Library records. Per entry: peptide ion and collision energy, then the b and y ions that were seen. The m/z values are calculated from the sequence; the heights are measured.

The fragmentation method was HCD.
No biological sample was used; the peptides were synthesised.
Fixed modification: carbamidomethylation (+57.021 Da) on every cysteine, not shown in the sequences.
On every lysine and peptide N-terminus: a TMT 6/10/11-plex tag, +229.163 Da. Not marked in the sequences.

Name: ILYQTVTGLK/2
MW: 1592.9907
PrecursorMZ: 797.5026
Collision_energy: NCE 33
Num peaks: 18
343.254 729 b1+
376.276 999 y1+
456.338 509 b2+
489.360 290 y2+
546.381 350 y3+
619.402 390 b3+
647.429 410 y4+
746.497 140 y5+
747.460 779 b4+
847.545 420 y6+
848.508 290 b5+
947.576 230 b6+
975.604 330 y7+
1048.624 100 b7+
1105.646 210 b8+
1138.667 280 y8+
1218.729 240 b9+
1251.751 440 y9+

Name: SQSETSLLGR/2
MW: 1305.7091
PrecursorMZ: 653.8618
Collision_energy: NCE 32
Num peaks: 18
175.119 839 y1+
232.140 190 y2+
317.202 480 b1+
345.224 150 y3+
445.261 340 b2+
458.309 100 y4+
532.293 200 b3+
545.341 150 y5+
646.388 649 y6+
661.335 599 b4+
762.383 330 b5+
775.431 170 y7+
849.415 959 b6+
862.463 420 y8+
962.499 999 b7+
990.521 390 y9+
1075.583 460 b8+
1132.605 500 b9+

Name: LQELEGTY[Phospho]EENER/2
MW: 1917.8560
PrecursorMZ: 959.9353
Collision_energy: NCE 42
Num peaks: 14
175.119 919 y1+
304.162 240 y2+
343.254 979 b1+
418.204 440 y3+
471.313 749 b2+
547.247 320 y4+
600.355 999 b3+
676.290 110 y5+
713.440 370 b4+
842.482 380 b5+
899.504 180 b6+
1000.551 180 b7+
1020.367 40 y7+
1077.388 140 y8+

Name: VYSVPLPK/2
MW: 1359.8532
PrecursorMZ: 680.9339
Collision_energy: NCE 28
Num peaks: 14
329.239 569 b1+
342.236 10 y4++
376.276 50 y1+
473.328 999 y2+
492.302 200 b2+
579.334 330 b3+
586.413 30 y3+
678.402 450 b4+
683.465 669 y4+
775.455 10 b5+
782.534 40 y5+
869.566 50 y6+
888.539 90 b6+
1032.629 90 y7+

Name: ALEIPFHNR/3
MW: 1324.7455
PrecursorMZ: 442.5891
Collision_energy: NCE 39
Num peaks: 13
175.119 130 y1+
213.614 60 y3++
287.148 30 y4++
289.162 90 y2+
301.207 280 b1+
335.675 80 y5++
414.291 470 b2+
426.221 290 y3+
543.334 999 b3+
573.289 280 y4+
656.418 130 b4+
670.342 410 y5+
783.426 10 y6+